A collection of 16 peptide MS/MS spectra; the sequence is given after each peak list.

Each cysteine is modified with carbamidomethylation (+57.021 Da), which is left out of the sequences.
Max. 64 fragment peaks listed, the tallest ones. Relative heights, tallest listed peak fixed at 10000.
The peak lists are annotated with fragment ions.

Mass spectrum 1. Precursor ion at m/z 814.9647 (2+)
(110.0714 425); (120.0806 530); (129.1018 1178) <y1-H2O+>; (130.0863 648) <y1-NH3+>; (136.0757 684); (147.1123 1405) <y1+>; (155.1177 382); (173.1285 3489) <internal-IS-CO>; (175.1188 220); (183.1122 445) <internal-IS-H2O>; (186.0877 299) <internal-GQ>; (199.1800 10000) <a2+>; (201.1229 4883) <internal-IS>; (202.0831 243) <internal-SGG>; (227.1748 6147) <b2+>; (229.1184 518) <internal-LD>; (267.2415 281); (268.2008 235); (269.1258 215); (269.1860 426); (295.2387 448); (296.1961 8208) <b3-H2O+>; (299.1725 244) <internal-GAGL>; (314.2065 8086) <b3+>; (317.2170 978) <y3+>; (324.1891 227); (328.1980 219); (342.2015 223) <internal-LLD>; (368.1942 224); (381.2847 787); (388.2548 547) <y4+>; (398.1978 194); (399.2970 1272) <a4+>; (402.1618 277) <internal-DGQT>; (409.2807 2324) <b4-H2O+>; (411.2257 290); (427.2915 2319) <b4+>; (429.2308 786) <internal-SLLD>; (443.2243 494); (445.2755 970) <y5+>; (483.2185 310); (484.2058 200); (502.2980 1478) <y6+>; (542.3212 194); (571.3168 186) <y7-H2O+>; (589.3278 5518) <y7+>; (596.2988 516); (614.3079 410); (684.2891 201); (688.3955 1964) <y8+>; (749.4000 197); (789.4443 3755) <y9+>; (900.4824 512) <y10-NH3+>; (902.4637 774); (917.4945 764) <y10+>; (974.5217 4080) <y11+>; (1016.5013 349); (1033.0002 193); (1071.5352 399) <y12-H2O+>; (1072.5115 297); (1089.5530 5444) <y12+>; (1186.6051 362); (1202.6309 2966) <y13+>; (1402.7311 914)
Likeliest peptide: IISLLDGQTVSGGAGLK [99%]

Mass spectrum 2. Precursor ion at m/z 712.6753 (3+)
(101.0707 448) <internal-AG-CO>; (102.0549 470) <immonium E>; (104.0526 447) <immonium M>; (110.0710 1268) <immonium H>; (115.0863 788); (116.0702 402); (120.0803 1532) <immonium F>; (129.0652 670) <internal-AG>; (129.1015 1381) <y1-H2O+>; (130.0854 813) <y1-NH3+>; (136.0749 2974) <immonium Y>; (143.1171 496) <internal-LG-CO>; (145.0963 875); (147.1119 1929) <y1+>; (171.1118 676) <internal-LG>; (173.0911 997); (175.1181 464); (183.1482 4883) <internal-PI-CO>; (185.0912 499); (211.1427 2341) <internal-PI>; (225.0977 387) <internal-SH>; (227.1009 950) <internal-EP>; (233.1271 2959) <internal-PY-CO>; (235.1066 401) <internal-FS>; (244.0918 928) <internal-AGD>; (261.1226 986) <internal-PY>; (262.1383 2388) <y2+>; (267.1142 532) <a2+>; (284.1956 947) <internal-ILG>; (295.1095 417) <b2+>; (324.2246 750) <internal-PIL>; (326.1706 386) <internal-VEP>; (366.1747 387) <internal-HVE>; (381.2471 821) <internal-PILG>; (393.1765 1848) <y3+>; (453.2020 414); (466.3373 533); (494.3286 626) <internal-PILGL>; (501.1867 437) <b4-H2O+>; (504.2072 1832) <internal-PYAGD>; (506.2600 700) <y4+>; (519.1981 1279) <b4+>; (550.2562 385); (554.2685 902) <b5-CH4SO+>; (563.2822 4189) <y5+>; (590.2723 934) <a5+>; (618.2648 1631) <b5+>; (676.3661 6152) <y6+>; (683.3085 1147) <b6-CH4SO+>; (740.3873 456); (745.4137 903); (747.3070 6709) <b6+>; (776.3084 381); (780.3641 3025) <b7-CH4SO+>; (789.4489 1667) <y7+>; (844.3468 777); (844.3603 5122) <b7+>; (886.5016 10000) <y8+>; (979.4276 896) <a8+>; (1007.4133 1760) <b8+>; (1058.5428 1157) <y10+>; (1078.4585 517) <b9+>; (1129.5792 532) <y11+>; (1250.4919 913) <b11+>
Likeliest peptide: M(ox)FSHVEPYAGDPILGLMDK [99%]

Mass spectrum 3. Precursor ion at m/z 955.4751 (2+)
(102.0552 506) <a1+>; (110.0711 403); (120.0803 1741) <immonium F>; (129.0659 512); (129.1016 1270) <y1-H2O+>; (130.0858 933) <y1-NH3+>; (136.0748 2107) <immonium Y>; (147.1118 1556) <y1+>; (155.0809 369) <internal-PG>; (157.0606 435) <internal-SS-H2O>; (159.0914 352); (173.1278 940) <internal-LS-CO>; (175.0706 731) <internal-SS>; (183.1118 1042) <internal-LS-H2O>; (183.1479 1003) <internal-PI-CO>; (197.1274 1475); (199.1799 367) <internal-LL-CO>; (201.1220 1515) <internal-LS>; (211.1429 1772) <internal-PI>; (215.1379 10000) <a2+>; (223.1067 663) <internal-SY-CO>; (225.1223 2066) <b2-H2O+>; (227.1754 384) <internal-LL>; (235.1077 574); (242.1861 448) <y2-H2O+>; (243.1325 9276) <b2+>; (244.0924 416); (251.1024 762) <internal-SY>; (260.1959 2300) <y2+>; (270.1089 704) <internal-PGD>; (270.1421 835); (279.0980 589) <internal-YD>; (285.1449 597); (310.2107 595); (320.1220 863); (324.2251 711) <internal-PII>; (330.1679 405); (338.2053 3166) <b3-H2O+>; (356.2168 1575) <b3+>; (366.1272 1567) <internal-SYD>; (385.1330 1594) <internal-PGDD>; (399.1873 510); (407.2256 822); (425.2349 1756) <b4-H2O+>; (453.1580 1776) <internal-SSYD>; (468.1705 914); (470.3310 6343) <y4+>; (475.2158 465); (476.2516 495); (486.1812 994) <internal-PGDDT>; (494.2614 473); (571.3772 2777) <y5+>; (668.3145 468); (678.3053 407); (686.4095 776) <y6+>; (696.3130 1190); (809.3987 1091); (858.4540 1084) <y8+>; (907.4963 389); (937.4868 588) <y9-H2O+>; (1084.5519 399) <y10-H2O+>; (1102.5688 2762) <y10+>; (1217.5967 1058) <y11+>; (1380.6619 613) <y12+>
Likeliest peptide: ELLSSYDFPGDDTPIIK [99%]

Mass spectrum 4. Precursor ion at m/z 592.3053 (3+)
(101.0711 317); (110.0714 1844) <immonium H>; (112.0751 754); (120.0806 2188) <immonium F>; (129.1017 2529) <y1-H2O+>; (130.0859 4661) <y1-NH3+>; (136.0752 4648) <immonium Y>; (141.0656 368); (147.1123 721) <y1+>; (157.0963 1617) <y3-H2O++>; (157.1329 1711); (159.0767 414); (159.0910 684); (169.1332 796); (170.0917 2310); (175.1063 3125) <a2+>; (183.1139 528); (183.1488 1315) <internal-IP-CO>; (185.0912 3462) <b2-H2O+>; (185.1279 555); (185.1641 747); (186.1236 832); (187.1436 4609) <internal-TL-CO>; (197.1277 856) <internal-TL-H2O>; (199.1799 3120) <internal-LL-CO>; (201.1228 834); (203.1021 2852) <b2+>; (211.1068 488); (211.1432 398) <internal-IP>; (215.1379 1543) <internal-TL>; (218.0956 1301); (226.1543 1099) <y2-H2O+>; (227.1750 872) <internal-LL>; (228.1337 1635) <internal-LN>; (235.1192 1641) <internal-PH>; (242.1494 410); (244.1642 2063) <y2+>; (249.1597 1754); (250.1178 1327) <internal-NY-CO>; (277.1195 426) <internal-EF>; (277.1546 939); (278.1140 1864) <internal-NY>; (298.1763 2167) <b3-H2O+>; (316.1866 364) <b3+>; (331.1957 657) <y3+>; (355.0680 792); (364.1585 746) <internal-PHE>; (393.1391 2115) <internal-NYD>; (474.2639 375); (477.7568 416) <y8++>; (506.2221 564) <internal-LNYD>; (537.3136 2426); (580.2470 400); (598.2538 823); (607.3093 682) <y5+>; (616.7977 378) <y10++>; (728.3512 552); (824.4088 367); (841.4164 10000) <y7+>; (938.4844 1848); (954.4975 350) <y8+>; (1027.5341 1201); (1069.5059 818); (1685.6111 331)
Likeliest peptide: TTLLNYDIPHEFSPK [99%]

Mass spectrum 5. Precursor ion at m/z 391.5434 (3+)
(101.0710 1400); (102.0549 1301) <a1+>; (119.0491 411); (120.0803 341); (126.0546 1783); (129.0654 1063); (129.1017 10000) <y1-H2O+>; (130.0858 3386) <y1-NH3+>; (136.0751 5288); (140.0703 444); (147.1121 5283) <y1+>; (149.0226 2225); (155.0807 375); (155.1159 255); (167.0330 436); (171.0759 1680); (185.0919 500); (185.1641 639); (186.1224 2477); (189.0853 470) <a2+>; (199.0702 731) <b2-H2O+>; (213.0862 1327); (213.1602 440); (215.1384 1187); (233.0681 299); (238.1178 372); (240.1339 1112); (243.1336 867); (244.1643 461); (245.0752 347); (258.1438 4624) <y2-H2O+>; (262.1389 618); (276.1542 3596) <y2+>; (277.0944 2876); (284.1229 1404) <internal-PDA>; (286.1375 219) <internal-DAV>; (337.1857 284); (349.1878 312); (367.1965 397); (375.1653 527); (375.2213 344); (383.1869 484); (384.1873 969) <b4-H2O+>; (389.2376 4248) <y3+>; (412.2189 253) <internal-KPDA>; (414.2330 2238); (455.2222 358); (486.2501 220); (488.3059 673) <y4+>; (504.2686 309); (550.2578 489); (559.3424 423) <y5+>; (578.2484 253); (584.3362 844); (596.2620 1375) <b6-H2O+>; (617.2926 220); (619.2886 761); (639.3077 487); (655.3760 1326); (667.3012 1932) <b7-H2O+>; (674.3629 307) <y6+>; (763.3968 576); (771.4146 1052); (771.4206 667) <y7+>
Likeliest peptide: ESGKPDAVIEK [99%]

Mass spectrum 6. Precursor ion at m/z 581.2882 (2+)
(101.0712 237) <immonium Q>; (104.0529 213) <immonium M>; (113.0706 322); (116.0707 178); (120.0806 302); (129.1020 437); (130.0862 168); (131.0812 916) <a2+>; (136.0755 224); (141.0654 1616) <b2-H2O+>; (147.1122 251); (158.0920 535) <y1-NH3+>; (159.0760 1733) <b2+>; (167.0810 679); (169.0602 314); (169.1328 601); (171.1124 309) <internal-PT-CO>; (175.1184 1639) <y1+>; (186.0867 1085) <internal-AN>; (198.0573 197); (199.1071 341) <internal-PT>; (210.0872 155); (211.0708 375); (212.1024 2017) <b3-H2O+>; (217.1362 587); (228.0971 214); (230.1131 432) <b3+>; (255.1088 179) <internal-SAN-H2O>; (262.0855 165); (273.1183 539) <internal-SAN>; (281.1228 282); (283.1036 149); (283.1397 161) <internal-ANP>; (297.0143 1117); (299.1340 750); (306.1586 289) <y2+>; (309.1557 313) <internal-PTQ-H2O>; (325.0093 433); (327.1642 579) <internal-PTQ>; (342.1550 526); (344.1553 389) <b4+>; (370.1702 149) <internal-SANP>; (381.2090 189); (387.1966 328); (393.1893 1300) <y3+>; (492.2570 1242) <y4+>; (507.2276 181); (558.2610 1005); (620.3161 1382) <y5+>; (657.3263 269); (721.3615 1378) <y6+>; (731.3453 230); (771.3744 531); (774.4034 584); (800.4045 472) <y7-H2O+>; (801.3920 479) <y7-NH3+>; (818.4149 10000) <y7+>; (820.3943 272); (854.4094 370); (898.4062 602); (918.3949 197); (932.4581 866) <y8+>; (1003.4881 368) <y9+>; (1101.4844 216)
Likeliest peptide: ASANPTQVSMR [99%]

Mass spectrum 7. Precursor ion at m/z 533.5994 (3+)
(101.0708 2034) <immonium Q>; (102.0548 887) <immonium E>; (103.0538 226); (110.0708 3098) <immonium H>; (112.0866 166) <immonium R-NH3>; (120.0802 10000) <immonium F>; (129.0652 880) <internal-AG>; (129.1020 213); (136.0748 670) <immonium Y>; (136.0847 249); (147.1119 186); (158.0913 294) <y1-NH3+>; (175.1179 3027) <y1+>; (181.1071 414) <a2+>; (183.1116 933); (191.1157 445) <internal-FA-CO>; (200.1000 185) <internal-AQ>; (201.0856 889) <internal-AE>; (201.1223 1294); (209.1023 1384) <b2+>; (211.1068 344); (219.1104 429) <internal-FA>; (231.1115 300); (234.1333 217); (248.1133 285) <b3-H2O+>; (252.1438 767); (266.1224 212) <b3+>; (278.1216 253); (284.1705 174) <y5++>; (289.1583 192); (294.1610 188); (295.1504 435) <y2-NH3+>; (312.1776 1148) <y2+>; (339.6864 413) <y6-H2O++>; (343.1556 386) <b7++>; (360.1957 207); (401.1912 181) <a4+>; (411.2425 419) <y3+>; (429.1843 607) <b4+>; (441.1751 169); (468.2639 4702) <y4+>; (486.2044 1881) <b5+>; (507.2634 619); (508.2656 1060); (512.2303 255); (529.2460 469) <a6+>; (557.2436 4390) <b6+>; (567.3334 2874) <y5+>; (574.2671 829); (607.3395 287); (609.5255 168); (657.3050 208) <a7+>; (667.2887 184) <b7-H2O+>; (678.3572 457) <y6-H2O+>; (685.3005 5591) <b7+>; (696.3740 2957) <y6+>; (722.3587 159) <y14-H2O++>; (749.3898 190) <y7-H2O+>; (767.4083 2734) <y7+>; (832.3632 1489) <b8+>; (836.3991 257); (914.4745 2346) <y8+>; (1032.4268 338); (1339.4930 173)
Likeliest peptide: HAGYGAQFAEVGVHR [99%]

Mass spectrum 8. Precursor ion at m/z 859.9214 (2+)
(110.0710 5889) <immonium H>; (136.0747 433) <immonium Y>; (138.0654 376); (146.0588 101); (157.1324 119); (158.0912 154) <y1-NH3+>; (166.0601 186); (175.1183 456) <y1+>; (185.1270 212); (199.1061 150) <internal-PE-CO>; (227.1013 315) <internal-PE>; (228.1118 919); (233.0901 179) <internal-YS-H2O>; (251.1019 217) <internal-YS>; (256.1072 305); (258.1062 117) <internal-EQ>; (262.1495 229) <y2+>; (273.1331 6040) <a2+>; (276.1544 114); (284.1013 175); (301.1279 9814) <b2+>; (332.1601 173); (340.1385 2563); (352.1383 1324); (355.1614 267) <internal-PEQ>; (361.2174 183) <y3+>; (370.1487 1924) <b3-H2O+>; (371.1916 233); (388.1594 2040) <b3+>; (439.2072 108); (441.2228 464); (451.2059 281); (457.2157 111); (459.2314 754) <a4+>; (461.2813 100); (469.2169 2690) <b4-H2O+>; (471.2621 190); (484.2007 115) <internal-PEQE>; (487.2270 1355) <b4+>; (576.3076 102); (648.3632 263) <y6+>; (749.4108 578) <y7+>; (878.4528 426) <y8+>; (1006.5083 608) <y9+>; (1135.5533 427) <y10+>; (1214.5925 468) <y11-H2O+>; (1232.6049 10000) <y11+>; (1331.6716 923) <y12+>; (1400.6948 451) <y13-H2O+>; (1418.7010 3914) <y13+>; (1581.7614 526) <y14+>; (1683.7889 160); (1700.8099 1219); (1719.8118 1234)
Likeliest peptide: HYSVPEQETSSLVSR [99%]

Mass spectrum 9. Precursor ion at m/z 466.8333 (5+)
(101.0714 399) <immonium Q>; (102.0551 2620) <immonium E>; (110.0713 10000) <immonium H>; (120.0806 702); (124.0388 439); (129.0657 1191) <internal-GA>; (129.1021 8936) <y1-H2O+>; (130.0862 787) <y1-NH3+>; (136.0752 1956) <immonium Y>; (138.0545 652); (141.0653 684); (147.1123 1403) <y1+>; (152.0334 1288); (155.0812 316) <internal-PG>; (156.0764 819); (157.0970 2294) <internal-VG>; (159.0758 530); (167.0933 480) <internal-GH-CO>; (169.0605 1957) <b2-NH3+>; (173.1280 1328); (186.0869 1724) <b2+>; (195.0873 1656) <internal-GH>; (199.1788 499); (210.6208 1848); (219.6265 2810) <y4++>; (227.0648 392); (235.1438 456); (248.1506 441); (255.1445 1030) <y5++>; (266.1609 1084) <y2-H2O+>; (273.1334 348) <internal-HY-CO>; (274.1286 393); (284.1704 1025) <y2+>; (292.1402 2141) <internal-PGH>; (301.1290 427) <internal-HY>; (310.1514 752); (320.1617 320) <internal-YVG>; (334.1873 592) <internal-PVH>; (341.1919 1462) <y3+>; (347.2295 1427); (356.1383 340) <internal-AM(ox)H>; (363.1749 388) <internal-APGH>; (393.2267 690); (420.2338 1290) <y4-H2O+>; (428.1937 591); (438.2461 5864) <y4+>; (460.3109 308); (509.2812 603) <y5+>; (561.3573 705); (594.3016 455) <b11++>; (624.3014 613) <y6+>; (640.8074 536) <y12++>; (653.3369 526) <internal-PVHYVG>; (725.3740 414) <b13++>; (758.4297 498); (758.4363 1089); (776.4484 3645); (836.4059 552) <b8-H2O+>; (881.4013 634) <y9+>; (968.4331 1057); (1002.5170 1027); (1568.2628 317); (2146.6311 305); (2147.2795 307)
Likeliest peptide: GQAM(ox)HITVPVHYVGAEDAPGHK [90%]

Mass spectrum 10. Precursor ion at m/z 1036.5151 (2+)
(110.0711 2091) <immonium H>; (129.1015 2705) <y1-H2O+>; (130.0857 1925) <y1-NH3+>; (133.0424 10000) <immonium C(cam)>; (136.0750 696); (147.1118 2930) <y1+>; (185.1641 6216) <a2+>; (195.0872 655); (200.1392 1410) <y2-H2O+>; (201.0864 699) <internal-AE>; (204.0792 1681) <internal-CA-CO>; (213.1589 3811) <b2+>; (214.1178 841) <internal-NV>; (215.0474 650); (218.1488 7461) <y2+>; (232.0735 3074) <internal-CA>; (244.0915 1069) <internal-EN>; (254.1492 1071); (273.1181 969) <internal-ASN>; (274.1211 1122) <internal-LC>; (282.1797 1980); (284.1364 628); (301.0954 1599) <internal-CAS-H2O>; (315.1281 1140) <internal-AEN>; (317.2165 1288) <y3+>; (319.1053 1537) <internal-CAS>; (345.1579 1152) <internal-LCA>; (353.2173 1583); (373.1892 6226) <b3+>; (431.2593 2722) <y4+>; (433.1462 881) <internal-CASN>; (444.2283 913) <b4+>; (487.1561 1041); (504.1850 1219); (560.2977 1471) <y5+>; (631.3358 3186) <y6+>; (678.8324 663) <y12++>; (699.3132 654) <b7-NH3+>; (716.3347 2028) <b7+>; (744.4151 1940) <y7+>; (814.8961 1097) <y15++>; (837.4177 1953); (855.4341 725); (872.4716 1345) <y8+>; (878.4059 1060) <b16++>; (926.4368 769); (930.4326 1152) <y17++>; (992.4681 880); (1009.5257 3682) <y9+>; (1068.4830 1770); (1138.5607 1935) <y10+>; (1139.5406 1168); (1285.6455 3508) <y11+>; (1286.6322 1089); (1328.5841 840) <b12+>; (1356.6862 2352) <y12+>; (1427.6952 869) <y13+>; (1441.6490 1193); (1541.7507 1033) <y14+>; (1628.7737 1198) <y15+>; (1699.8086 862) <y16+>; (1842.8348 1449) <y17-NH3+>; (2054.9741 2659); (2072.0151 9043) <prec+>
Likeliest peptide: VLCASNAAFEHQLAENVAK [99%]

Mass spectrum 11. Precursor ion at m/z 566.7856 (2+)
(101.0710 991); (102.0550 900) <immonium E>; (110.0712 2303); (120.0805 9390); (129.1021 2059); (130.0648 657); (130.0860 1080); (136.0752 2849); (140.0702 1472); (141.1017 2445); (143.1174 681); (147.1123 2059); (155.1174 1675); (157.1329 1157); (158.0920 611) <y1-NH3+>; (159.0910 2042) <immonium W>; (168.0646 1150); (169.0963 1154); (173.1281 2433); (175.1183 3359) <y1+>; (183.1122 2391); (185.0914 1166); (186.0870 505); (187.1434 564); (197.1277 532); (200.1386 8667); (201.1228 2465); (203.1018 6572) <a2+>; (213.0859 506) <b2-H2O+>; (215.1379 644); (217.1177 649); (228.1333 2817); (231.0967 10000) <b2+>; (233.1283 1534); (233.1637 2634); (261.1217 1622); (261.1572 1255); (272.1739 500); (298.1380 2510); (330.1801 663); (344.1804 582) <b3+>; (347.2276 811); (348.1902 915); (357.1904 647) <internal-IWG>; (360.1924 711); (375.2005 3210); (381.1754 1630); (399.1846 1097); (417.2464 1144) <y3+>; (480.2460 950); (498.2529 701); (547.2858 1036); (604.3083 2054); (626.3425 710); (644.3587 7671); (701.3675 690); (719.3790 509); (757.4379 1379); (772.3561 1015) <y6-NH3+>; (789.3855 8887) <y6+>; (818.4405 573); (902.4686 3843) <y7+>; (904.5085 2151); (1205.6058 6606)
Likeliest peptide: TEIWGEIER [95%]

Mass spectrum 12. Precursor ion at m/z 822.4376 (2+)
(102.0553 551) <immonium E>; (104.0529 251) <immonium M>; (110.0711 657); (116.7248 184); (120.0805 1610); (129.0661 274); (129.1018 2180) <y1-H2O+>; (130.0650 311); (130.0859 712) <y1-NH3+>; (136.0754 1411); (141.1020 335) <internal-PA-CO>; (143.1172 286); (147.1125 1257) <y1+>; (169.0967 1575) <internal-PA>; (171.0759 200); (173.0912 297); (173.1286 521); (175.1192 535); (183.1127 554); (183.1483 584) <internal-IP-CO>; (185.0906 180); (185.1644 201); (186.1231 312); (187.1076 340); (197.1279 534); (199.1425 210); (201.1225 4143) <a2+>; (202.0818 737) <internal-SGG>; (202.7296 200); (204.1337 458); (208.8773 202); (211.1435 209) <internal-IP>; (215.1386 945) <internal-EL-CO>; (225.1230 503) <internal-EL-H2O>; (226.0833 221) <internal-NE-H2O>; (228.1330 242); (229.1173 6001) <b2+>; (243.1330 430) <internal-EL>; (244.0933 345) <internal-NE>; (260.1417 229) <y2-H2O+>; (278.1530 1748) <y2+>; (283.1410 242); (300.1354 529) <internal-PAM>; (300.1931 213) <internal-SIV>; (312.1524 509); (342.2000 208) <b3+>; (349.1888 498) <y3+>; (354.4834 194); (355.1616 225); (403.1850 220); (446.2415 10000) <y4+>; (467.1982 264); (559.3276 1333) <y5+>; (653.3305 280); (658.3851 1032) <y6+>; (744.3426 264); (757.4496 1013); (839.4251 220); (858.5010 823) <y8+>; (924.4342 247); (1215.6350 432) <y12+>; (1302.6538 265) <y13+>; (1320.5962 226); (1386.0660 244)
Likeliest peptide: VELSGGNESIVIPAMK [99%]

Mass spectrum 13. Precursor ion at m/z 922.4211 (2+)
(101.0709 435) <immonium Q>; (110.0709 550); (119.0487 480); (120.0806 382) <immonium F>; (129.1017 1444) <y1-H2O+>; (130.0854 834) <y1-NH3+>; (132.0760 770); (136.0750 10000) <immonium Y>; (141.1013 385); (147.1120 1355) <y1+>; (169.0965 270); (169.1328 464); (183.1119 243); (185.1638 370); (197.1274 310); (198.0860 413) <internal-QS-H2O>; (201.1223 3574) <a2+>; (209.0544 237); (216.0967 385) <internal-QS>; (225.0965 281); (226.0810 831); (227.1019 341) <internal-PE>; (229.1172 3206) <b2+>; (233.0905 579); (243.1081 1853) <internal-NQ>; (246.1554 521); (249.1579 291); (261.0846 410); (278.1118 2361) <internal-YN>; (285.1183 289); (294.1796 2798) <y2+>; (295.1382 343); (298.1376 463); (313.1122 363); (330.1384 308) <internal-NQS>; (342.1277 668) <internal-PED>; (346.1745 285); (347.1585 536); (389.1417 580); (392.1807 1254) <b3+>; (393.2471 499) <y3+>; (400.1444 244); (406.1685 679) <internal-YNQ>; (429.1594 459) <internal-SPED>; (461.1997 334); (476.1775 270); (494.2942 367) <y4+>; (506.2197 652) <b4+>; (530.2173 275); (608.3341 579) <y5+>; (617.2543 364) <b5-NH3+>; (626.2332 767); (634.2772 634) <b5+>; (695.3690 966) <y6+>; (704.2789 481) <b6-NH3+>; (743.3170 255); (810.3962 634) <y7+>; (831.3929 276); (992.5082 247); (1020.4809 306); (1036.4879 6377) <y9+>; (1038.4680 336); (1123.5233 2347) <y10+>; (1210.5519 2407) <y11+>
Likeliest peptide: DLYNQSSPEDSNTVFK [99%]

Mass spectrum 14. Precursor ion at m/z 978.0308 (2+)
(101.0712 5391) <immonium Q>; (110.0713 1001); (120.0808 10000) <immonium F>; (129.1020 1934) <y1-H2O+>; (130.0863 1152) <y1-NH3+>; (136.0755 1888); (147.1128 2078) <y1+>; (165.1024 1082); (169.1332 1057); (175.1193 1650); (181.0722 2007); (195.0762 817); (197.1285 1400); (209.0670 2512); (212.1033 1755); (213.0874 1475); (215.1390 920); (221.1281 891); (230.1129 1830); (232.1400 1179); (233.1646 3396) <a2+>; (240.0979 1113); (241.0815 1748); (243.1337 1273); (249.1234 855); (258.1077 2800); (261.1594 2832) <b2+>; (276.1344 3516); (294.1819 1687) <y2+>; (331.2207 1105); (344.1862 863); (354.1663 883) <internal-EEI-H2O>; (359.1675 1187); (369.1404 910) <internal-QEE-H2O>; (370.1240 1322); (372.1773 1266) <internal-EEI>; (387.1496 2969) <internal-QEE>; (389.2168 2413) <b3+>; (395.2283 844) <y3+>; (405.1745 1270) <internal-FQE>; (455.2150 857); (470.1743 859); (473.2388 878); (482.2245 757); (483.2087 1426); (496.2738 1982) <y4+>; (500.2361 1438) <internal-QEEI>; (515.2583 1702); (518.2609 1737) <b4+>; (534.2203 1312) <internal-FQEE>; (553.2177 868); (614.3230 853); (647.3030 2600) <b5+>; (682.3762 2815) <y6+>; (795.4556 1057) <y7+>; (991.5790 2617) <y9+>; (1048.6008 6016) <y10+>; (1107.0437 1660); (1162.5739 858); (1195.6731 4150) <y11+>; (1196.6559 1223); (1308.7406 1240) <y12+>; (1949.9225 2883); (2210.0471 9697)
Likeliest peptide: IFQEEIFGPVLSVTTFK [99%]

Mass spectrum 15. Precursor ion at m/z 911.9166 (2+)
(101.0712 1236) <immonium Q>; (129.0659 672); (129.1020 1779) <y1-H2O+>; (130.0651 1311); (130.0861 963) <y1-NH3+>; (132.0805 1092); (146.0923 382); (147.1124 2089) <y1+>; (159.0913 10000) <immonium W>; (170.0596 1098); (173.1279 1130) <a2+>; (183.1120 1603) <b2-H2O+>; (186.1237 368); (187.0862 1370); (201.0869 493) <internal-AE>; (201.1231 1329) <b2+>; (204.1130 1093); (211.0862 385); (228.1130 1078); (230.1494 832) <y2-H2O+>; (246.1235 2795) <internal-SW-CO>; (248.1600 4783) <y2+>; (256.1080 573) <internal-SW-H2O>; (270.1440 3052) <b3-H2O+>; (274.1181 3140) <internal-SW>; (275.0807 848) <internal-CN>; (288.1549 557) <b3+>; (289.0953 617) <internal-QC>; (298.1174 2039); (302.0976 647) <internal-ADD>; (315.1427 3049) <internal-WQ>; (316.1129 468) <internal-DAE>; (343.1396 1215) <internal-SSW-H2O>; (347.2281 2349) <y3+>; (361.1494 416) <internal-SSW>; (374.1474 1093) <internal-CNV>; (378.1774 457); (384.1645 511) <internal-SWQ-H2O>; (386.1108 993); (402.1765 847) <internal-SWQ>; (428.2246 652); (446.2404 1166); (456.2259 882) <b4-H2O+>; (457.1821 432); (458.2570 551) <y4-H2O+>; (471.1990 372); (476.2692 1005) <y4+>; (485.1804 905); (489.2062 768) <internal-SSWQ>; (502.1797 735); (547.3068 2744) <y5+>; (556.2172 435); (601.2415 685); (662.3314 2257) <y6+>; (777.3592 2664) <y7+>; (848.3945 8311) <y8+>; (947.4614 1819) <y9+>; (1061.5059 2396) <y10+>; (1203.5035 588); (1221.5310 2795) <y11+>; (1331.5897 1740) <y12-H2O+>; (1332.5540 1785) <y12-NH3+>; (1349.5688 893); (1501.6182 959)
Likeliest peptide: ISSWQCNVADDAEVTK [99%]

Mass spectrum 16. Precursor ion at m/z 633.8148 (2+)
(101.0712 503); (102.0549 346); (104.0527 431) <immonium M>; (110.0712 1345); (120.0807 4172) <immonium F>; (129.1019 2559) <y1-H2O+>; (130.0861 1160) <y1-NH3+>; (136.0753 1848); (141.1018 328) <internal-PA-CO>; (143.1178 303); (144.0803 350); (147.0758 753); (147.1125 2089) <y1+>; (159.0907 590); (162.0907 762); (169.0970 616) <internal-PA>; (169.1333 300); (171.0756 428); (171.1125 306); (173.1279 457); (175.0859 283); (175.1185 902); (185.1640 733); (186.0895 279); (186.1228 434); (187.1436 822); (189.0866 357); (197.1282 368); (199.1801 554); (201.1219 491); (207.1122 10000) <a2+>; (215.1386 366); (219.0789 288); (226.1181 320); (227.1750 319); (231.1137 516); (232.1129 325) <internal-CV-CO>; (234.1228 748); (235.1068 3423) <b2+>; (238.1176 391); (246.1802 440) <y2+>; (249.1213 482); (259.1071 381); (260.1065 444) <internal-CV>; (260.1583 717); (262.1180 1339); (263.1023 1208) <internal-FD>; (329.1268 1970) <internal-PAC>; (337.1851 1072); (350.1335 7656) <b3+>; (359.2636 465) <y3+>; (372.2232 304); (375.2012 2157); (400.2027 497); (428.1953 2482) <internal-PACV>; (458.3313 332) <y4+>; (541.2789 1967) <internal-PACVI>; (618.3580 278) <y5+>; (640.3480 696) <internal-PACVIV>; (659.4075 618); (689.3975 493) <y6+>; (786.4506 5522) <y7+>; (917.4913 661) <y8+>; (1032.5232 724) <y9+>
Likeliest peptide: SFDMPACVIVK [99%]

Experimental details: The sample was digested using trypsin. Mass spectrometer: Q Exactive. These are deconvoluted peaks, so an ion of higher charge, the precursor included, can appear at its 1+ m/z.